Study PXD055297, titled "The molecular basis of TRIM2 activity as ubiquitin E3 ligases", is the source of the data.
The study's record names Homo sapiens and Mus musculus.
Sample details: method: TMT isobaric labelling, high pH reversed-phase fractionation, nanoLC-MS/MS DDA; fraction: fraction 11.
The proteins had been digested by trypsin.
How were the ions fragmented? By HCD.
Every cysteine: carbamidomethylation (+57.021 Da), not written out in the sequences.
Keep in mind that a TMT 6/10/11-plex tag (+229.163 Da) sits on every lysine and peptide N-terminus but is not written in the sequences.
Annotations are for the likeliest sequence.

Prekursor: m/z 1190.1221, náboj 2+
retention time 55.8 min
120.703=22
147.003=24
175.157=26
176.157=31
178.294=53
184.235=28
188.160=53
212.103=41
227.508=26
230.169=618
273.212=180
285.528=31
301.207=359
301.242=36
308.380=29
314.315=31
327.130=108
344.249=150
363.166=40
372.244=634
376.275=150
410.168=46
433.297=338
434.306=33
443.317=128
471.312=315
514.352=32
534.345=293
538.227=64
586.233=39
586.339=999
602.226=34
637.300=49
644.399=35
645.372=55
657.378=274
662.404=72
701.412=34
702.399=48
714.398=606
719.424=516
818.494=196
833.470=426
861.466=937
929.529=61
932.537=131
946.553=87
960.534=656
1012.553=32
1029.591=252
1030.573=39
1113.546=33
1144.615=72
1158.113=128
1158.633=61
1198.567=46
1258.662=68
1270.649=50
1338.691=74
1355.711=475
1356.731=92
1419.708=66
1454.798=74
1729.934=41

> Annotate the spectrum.
int(PN): 212.103
cleaved tag: 230.169
a(1): 273.212
b(1): 301.207
int(PND): 327.130
a(2): 344.249
b(2): 372.244
y(1): 376.275
y(2): 433.297
a(3): 443.317
b(3): 471.312
y(3): 534.345
b(4): 586.339
int(PNDM(ox)Q): 602.226
y(4)-H2O: 644.399
y(4)-NH3: 645.372
b(5): 657.378
y(4): 662.404
y(5)-H2O: 701.412
y(5)-NH3: 702.399
b(6): 714.398
y(5): 719.424
y(6): 818.494
a(7): 833.470
b(7): 861.466
y(7)-NH3: 929.529
a(8): 932.537
y(7): 946.553
b(8): 960.534
y(8)-CH4SO: 1029.591
y(9)-CH4SO: 1144.615
y(10)-CH4SO: 1258.662
y(11)-CH4SO: 1355.711
y(11): 1419.708

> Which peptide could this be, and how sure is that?
#1 AAVDAGFVPNDM(ox)QVGQTGK - 99%

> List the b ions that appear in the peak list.
b1, b2, b3, b4, b5, b6, b7 and b8.

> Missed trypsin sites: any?
No missed sites.

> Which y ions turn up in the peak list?
y1, y2, y3, y4, y5, y6, y7 and y11.